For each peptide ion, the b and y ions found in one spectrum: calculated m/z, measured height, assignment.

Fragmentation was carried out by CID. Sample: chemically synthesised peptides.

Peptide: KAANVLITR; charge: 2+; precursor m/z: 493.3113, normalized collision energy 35
* [175.119,14%] y1
* [200.139,6%] b2
* [271.176,4%] b3
* [276.167,15%] y2
* [299.190,1%] b6²⁺
* [301.205,1%] y5²⁺
* [358.227,1%] y6²⁺
* [385.219,5%] b4
* [389.251,23%] y3
* [393.745,1%] y7²⁺
* [406.255,3%] b8²⁺
* [429.264,7%] y8²⁺
* [502.335,61%] y4
* [597.372,6%] b6
* [601.403,30%] y5
* [710.456,9%] b7
* [715.446,32%] y6
* [786.483,77%] y7
* [811.504,7%] b8
* [857.520,100%] y8

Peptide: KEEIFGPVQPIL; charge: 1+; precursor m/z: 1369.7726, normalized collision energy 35
* [387.187,1%] b3
* [470.297,1%] y4
* [500.271,1%] b4
* [569.366,1%] y5
* [647.340,4%] b5
* [666.419,6%] y6
* [704.361,6%] b6
* [723.440,12%] y7
* [801.414,1%] b7
* [870.508,7%] y8
* [900.483,31%] b8
* [983.592,5%] y9
* [1028.541,100%] b9
* [1112.635,1%] y10
* [1125.594,6%] b10
* [1238.678,64%] b11
* [1241.678,1%] y11

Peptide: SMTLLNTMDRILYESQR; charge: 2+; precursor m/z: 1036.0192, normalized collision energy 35
* [303.178,3%] y2
* [320.127,8%] b3
* [390.210,59%] y3
* [433.212,4%] b4
* [519.252,17%] y4
* [532.796,65%] y8²⁺
* [546.296,17%] b5
* [582.281,3%] b10²⁺
* [590.309,6%] y9²⁺
* [638.823,1%] b11²⁺
* [655.830,6%] y10²⁺
* [660.339,8%] b6
* [682.315,46%] y5
* [695.365,4%] b12²⁺
* [706.354,20%] y11²⁺
* [761.386,12%] b7
* [763.375,10%] y12²⁺
* [795.400,37%] y6
* [819.917,10%] y13²⁺
* [841.418,9%] b14²⁺
* [876.459,19%] y14²⁺
* [884.934,2%] b15²⁺
* [892.427,20%] b8
* [908.484,85%] y7
* [992.503,27%] y16²⁺
* [1007.454,42%] b9
* [1064.585,100%] y8
* [1163.555,51%] b10
* [1179.612,5%] y9
* [1276.639,15%] b11
* [1310.652,1%] y10
* [1389.723,19%] b12
* [1411.700,19%] y11
* [1525.743,8%] y12
* [1552.786,7%] b13
* [1638.827,6%] y13
* [1681.829,24%] b14
* [1751.911,4%] y14
* [1768.861,2%] b15
* [1852.959,1%] y15
* [1896.919,2%] b16

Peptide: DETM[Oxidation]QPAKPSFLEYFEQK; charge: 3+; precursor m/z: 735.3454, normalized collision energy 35
* [245.077,2%] b2
* [275.171,3%] y2
* [276.145,3%] y4²⁺
* [346.124,2%] b3
* [357.676,1%] y5²⁺
* [404.214,6%] y3
* [422.198,1%] y6²⁺
* [459.205,2%] b8²⁺
* [478.740,5%] y7²⁺
* [493.160,5%] b4
* [551.248,19%] b10²⁺
* [551.282,19%] y4
* [552.274,7%] y8²⁺
* [595.790,1%] y9²⁺
* [621.218,27%] b5
* [624.782,2%] b11²⁺
* [644.316,54%] y10²⁺
* [681.324,13%] b12²⁺
* [708.364,29%] y11²⁺
* [714.346,47%] y5
* [718.271,6%] b6
* [743.882,2%] y12²⁺
* [745.845,5%] b13²⁺
* [789.308,13%] b7
* [792.409,100%] y13²⁺
* [827.377,13%] b14²⁺
* [843.388,39%] y6
* [856.438,19%] y14²⁺
* [900.911,7%] b15²⁺
* [917.403,18%] b8
* [929.956,21%] y15²⁺
* [956.472,17%] y7
* [965.432,8%] b16²⁺
* [980.480,35%] y16²⁺
* [1014.456,1%] b9
* [1045.001,1%] y17²⁺
* [1101.488,2%] b10
* [1103.541,6%] y8
* [1190.573,3%] y9
* [1248.557,4%] b11
* [1287.626,12%] y10
* [1361.641,1%] b12
* [1415.721,1%] y11
* [1486.758,1%] y12
* [1490.683,1%] b13
* [1653.746,1%] b14
* [1929.858,1%] b16

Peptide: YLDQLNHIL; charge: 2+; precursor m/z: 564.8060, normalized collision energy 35
* [245.186,10%] y2
* [277.155,25%] b2
* [305.190,1%] y5²⁺
* [369.219,2%] y6²⁺
* [382.245,15%] y3
* [392.182,14%] b3
* [426.732,5%] y7²⁺
* [442.717,17%] b7²⁺
* [483.274,6%] y8²⁺
* [496.288,28%] y4
* [499.259,74%] b8²⁺
* [520.240,22%] b4
* [609.372,18%] y5
* [633.324,12%] b5
* [737.430,12%] y6
* [747.367,6%] b6
* [852.457,100%] y7
* [884.426,16%] b7
* [965.541,5%] y8
* [997.510,10%] b8

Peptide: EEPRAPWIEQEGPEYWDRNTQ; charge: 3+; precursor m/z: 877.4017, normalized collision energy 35
* [248.124,2%] y2
* [259.092,2%] b2
* [340.672,1%] b6²⁺
* [362.167,1%] y3
* [490.253,3%] b8²⁺
* [491.723,3%] y7²⁺
* [512.246,8%] b4
* [518.268,13%] y4
* [554.775,12%] b9²⁺
* [556.244,1%] y8²⁺
* [583.283,12%] b5
* [604.770,41%] y9²⁺
* [618.804,4%] b10²⁺
* [633.281,49%] y10²⁺
* [633.295,49%] y5
* [680.336,6%] b6
* [683.325,32%] b11²⁺
* [697.802,13%] y11²⁺
* [711.836,36%] b12²⁺
* [760.362,4%] b13²⁺
* [761.831,28%] y12²⁺
* [819.374,38%] y6
* [824.884,26%] b14²⁺
* [826.353,33%] y13²⁺
* [866.416,25%] b7
* [906.415,33%] b15²⁺
* [975.935,3%] y15²⁺
* [979.500,35%] b8
* [982.438,26%] y7
* [999.455,23%] b16²⁺
* [1024.461,17%] y16²⁺
* [1056.969,15%] b17²⁺
* [1059.979,9%] y17²⁺
* [1108.542,19%] b9
* [1111.480,3%] y8
* [1135.019,23%] b18²⁺
* [1186.556,40%] y19²⁺
* [1192.041,47%] b19²⁺
* [1208.533,28%] y9
* [1236.601,10%] b10
* [1242.564,100%] b20²⁺
* [1265.555,32%] y10
* [1365.643,18%] b11
* [1394.597,9%] y11
* [1422.665,15%] b12
* [1522.656,2%] y12
* [1651.698,3%] y13

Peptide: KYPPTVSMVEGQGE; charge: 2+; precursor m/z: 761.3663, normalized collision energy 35
* [292.166,23%] b2
* [333.140,3%] y3
* [387.213,1%] b7²⁺
* [389.218,5%] b3
* [390.162,8%] y4
* [486.271,3%] b4
* [502.268,5%] b9²⁺
* [519.205,20%] y5
* [566.789,5%] b10²⁺
* [587.319,8%] b5
* [595.300,8%] b11²⁺
* [618.273,11%] y6
* [659.329,51%] b12²⁺
* [686.387,59%] b6
* [687.840,72%] b13²⁺
* [749.313,7%] y7
* [773.419,6%] b7
* [836.345,38%] y8
* [904.460,13%] b8
* [935.414,6%] y9
* [1003.528,49%] b9
* [1036.462,2%] y10
* [1132.571,38%] b10
* [1133.514,23%] y11
* [1189.592,13%] b11
* [1230.567,100%] y12
* [1317.651,9%] b12
* [1374.672,2%] b13
* [1393.630,4%] y13

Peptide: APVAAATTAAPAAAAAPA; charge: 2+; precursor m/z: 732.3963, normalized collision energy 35
* [258.145,35%] y3
* [268.166,1%] b3
* [329.182,11%] y4
* [339.203,1%] b4
* [400.219,3%] y5
* [410.240,2%] b5
* [471.256,3%] y6
* [481.277,3%] b6
* [542.293,2%] y7
* [582.325,4%] b7
* [639.346,37%] y8
* [683.372,11%] b8
* [710.383,56%] y9
* [754.409,23%] b9
* [781.420,14%] y10
* [825.446,32%] b10
* [882.468,9%] y11
* [922.499,5%] b11
* [983.516,4%] y12
* [993.536,4%] b12
* [1054.553,3%] y13
* [1064.573,9%] b13
* [1125.590,2%] y14
* [1135.611,16%] b14
* [1196.627,2%] y15
* [1206.648,100%] b15
* [1277.685,4%] b16
* [1374.738,1%] b17
* [1392.748,1%] y17

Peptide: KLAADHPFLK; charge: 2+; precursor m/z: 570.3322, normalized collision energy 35
* [242.186,15%] b2
* [250.147,1%] b5²⁺
* [260.197,10%] y2
* [313.223,6%] b3
* [321.192,1%] y5²⁺
* [367.203,2%] b7²⁺
* [378.706,1%] y6²⁺
* [384.261,6%] b4
* [407.265,17%] y3
* [414.224,4%] y7²⁺
* [440.737,20%] b8²⁺
* [449.743,9%] y8²⁺
* [497.279,46%] b9²⁺
* [499.287,78%] b5
* [504.318,54%] y4
* [506.285,74%] y9²⁺
* [636.346,42%] b6
* [641.377,85%] y5
* [733.399,8%] b7
* [756.404,19%] y6
* [827.441,22%] y7
* [880.468,29%] b8
* [898.478,100%] y8
* [993.552,49%] b9
* [1011.562,65%] y9

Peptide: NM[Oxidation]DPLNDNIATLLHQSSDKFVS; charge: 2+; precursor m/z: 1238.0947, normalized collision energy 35
* [377.113,1%] b3
* [474.165,1%] b4
* [480.282,3%] y4
* [587.249,2%] b5
* [595.309,1%] y5
* [681.357,1%] y12²⁺
* [682.341,2%] y6
* [701.292,1%] b6
* [769.373,4%] y7
* [773.417,1%] y14²⁺
* [816.319,6%] b7
* [830.439,1%] y15²⁺
* [897.428,4%] b16²⁺
* [897.431,4%] y8
* [930.362,3%] b8
* [940.944,1%] b17²⁺
* [944.974,3%] y17²⁺
* [998.457,4%] b18²⁺
* [1001.516,3%] y18²⁺
* [1034.490,20%] y9
* [1043.446,6%] b9
* [1050.042,100%] y19²⁺
* [1062.505,6%] b19²⁺
* [1107.556,10%] y20²⁺
* [1114.483,3%] b10
* [1136.039,14%] b20²⁺
* [1147.574,15%] y10
* [1181.073,6%] y21²⁺
* [1185.573,61%] b21²⁺
* [1215.531,2%] b11
* [1260.658,5%] y11
* [1328.615,3%] b12
* [1361.706,11%] y12
* [1432.743,14%] y13
* [1441.699,4%] b13
* [1545.827,2%] y14
* [1578.758,6%] b14
* [1659.870,14%] y15
* [1706.817,5%] b15
* [1774.897,3%] y16
* [1793.849,2%] b16
* [1880.881,1%] b17
* [1888.940,3%] y17
* [1995.908,4%] b18

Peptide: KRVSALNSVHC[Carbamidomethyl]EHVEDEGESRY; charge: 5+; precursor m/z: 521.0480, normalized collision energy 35
* [181.452,1%] b5³⁺
* [182.081,9%] y1
* [213.111,3%] y3²⁺
* [219.147,1%] b6³⁺
* [257.161,1%] b7³⁺
* [277.632,2%] y4²⁺
* [285.203,1%] b2
* [286.171,1%] b8³⁺
* [306.143,8%] y5²⁺
* [328.216,3%] b6²⁺
* [338.182,8%] y2
* [364.881,8%] b10³⁺
* [384.272,1%] b3
* [385.238,3%] b7²⁺
* [407.511,2%] y10³⁺
* [418.224,3%] b11³⁺
* [425.214,100%] y3
* [428.178,2%] y7²⁺
* [428.754,11%] b8²⁺
* [450.525,1%] y11³⁺
* [461.238,5%] b12³⁺
* [471.304,3%] b4
* [478.288,8%] b9²⁺
* [492.699,16%] y8²⁺
* [503.869,9%] y12³⁺
* [506.925,61%] b13³⁺
* [542.233,10%] y9²⁺
* [542.341,10%] b5
* [546.817,8%] b10²⁺
* [549.555,7%] y13³⁺
* [554.257,29%] y4
* [582.578,12%] y14³⁺
* [582.962,12%] b15³⁺
* [611.278,65%] y5
* [611.588,65%] y15³⁺
* [621.304,17%] b16³⁺
* [626.833,8%] b11²⁺
* [649.603,17%] y16³⁺
* [655.425,9%] b6
* [664.318,26%] b17³⁺
* [675.284,5%] y11²⁺
* [683.325,32%] b18³⁺
* [687.297,10%] y17³⁺
* [691.354,28%] b12²⁺
* [710.976,4%] y18³⁺
* [726.340,8%] b19³⁺
* [739.987,15%] y19³⁺
* [740.321,15%] y6
* [755.299,12%] y12²⁺
* [755.350,12%] b20³⁺
* [759.883,13%] b13²⁺
* [769.468,1%] b7
* [807.384,1%] b21³⁺
* [809.418,3%] b14²⁺
* [823.829,19%] y13²⁺
* [825.044,5%] y21³⁺
* [855.348,24%] y7
* [856.500,12%] b8
* [873.939,1%] b15²⁺
* [916.879,1%] y15²⁺
* [931.452,1%] b16²⁺
* [955.568,1%] b9
* [973.900,1%] y16²⁺
* [984.391,5%] y8
* [1024.484,1%] b18²⁺
* [1030.442,1%] y17²⁺
* [1083.459,1%] y9
* [1092.627,1%] b10
* [1220.518,1%] y10
* [1349.560,1%] y11

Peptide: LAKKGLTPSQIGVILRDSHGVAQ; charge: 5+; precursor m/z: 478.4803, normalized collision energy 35
* [147.076,1%] y1
* [157.115,1%] b3²⁺
* [166.785,1%] b5³⁺
* [185.128,1%] b2
* [218.114,1%] y2
* [221.163,1%] b4²⁺
* [270.513,1%] b8³⁺
* [290.479,1%] y8³⁺
* [299.524,2%] b9³⁺
* [299.651,2%] y6²⁺
* [313.223,1%] b3
* [328.174,1%] y9³⁺
* [342.210,5%] b10³⁺
* [356.739,1%] b7²⁺
* [357.164,1%] y7²⁺
* [365.868,4%] y10³⁺
* [374.203,1%] y4
* [379.905,11%] b11³⁺
* [398.891,31%] y11³⁺
* [398.912,31%] b12³⁺
* [405.266,1%] b8²⁺
* [417.898,8%] y12³⁺
* [431.934,8%] b13³⁺
* [435.215,1%] y8²⁺
* [448.782,10%] b9²⁺
* [455.593,10%] y13³⁺
* [469.629,18%] b14³⁺
* [491.757,6%] y9²⁺
* [498.279,1%] y14³⁺
* [498.340,1%] b5
* [507.324,1%] b15³⁺
* [511.262,1%] y5
* [512.811,100%] b10²⁺
* [548.299,32%] y10²⁺
* [559.641,2%] y16³⁺
* [569.353,11%] b11²⁺
* [597.700,38%] b17³⁺
* [597.833,38%] y11²⁺
* [597.864,38%] b12²⁺
* [598.294,39%] y6
* [611.424,1%] b6
* [626.344,63%] y12²⁺
* [626.711,69%] b18³⁺
* [631.018,1%] y18³⁺
* [647.398,4%] b13²⁺
* [650.025,1%] y19³⁺
* [672.397,1%] b19³⁺
* [682.886,21%] y13²⁺
* [691.404,1%] b20³⁺
* [712.472,1%] b7
* [713.321,1%] y7
* [724.427,1%] b21³⁺
* [746.915,1%] y14²⁺
* [748.106,1%] b22³⁺
* [838.533,1%] b16²⁺
* [838.958,1%] y16²⁺
* [896.556,1%] b9
* [939.562,1%] b18²⁺
* [1036.602,1%] b20²⁺

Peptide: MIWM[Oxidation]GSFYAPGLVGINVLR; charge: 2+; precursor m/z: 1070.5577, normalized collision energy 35
* [387.271,1%] y3
* [431.211,1%] b3
* [501.314,6%] y4
* [519.327,1%] y10²⁺
* [578.247,3%] b4
* [614.398,1%] y5
* [635.268,2%] b5
* [636.377,1%] y12²⁺
* [671.420,23%] y6
* [722.300,2%] b6
* [753.427,1%] y14²⁺
* [770.488,11%] y7
* [855.456,2%] y16²⁺
* [869.368,4%] b7
* [883.572,2%] y8
* [940.594,3%] y9
* [948.495,20%] y17²⁺
* [1032.432,13%] b8
* [1037.647,100%] y10
* [1103.469,25%] b9
* [1108.684,36%] y11
* [1200.522,1%] b10
* [1257.543,1%] b11
* [1271.747,22%] y12
* [1370.627,4%] b12
* [1418.815,8%] y13
* [1469.696,11%] b13
* [1505.848,3%] y14
* [1526.717,1%] b14
* [1562.869,6%] y15
* [1639.801,4%] b15
* [1709.904,1%] y16
* [1753.844,1%] b16
* [1852.912,1%] b17
* [1895.984,1%] y17
* [1965.997,1%] b18